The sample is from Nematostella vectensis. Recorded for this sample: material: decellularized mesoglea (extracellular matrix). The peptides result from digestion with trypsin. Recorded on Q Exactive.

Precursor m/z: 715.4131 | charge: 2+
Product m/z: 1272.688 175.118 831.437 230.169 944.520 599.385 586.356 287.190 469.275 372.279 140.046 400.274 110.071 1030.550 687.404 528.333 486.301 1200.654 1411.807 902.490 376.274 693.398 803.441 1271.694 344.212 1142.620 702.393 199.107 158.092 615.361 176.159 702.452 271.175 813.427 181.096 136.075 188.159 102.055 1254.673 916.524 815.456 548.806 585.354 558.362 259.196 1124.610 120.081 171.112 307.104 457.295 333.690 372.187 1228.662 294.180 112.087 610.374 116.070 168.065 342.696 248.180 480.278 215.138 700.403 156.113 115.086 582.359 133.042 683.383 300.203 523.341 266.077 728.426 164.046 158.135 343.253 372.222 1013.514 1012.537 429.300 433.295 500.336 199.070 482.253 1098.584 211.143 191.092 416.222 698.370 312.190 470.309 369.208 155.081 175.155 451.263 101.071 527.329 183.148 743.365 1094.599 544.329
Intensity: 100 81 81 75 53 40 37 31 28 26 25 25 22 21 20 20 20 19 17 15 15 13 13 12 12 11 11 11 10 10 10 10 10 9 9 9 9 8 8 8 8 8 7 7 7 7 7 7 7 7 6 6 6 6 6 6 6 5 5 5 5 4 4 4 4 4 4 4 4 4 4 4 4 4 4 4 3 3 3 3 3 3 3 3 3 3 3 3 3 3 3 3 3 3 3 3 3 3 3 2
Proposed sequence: [TMT6plex]-GIQSSELPTIR
Confidence: secure, 99%
PTMs: a TMT 6/10/11-plex tag on the N-terminus; Intensity explained: 58%; Cleavages seen: 9 of 10; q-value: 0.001; Protein: Protein disulfide-isomerase (NEMVEDRAFT_v1g118540, A7SHH5); Measured neutral mass: 1428.812 Da
Annotation: 175.12 y1, 486.30 y4, 599.39 y5, 728.43 y6, 815.46 y7, 902.49 y8, 1030.55 y9, 287.19 b1, 400.27 b2, 528.33 b3, 615.36 b4, 702.39 b5, 831.44 b6, 944.52 b7, 1142.62 b9, 158.09 y1-NH3, 271.18 y2-NH3, 372.22 y3-NH3, 469.28 y4-NH3, 582.36 y5-NH3, 1012.54 y9-H2O, 1013.51 y9-NH3, 813.43 b6-H2O, 1124.61 b9-H2O, 259.20 a1, 372.28 a2, 500.34 a3, 803.44 a6, 916.52 a7, 171.11 internal PT-CO, 181.10 internal PT-H2O, 183.15 internal LP-CO, 199.11 internal PT, 211.14 internal LP, 215.14 internal TI, 294.18 internal LPT-H2O, 312.19 internal LPT, 101.07 immonium Q, 102.06 immonium E, 112.09 immonium R-NH3, 230.17 cleaved tag